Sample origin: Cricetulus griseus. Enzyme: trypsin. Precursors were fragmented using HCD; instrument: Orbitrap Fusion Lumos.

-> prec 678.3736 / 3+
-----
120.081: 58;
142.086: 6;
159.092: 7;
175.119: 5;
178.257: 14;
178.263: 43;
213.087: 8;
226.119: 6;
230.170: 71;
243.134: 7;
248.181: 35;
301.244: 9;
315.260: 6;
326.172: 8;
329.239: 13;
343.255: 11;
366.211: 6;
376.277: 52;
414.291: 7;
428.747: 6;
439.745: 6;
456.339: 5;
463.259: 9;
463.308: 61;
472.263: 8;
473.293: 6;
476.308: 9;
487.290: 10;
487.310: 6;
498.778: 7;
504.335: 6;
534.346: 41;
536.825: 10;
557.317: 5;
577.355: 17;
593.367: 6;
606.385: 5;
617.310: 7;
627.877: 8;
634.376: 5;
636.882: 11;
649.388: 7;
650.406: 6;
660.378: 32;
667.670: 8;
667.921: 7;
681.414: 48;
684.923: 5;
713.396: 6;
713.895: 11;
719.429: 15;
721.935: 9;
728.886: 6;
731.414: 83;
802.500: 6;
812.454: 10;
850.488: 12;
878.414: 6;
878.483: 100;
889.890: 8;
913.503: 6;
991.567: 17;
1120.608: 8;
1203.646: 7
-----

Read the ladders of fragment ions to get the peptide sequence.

Precursor m/z 678.3736 at 3+ works out to 2032.099 Da neutral mass.

y series, C-terminal end first, starting from the mass of water plus a proton (19.018):
y1 376.277: +357.259 = K(+229.16)
y2 463.308: +87.031 = S
y3 534.346: +71.038 = A
y4 681.414: +147.068 = F
y5 812.454: +131.040 = M
y6 913.503: +101.049 = T
Remaining mass between the last y ion and MH+: 1119.60 = an unassigned stretch

Series: b; read from: N-terminus; start: a proton (1.007):
b1 343.255: +342.248 = L/I with the terminal +229.16
b? 660.378: +317.123 = a gap (could be M + W, in either order)
b? 731.414: +71.036 = A
b? 878.483: +147.069 = F
b? 991.567: +113.084 = L/I
b? 1120.608: +129.041 = E

What the steps support is [TMT6plex]-L[317.123]AFLETMFASK[TMT6plex]; they leave the rest open. Each L may be isoleucine.

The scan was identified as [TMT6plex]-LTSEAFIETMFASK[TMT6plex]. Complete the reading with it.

Gap 317.123 -> TSE (317.122)
The whole peptide comes to 2032.096 Da, against 2032.099 measured.

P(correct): 99%
Peaks accounted for: imm. F = 120.081; whole tag = 230.170; int IE = 243.134; a1 = 315.260; b1 = 343.255; y1 = 376.277; y2 = 463.308; y3 = 534.346; b4 = 660.378; y4 = 681.414; b5 = 731.414; y5 = 812.454; a6 = 850.488; b6 = 878.483; y6 = 913.503; b7 = 991.567; b8 = 1120.608; b9-H2O = 1203.646